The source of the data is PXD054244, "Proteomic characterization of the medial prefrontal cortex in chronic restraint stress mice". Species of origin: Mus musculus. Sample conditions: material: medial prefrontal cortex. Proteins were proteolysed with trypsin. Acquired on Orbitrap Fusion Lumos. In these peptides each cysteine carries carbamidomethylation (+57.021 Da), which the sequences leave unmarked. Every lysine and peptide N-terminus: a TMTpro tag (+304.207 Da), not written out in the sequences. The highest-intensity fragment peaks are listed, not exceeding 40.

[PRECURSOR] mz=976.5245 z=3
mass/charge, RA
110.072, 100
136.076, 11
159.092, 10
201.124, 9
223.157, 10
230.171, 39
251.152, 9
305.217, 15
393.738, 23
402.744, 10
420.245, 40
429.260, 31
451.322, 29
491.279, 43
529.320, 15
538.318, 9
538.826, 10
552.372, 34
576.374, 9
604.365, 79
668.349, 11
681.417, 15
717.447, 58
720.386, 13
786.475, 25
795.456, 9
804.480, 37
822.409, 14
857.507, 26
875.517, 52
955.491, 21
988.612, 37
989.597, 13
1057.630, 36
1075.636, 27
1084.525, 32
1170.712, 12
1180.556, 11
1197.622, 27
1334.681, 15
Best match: DALLSALSIQNYHLECNETK
Conf.: 99%
PTMs: only the fixed ones | Calculated monoisotopic mass: 2926.5356 Da | Error: +5.5 ppm | Share of listed intensity explained: 80% | Bonds covered: 16 of 19 | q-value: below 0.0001 | From protein: Spectrin beta chain, non-erythrocytic 1 (Sptbn1, Q62261) | Species: Mus musculus | Stretches of unproven order: I9-Y12
Assigned peaks: 110.072 is imm(H), 136.076 is imm(Y), 201.124 is internal LS, 223.157 is internal HL-CO, 251.152 is internal HL, 305.217 is cleaved tag, 420.245 is b1+, 451.322 is y1+, 491.279 is b2+, 552.372 is y2+, 576.374 is a3+, 604.365 is b3+, 681.417 is y3+, 717.447 is b4+, 786.475 is b5-H2O+, 795.456 is y4+, 804.480 is b5+, 857.507 is b6-H2O+, 875.517 is b6+, 955.491 is y5+, 988.612 is b7+, 1057.630 is b8-H2O+, 1075.636 is b8+, 1084.525 is y6+, 1170.712 is b9-H2O+, 1197.622 is y7+, 1334.681 is y8+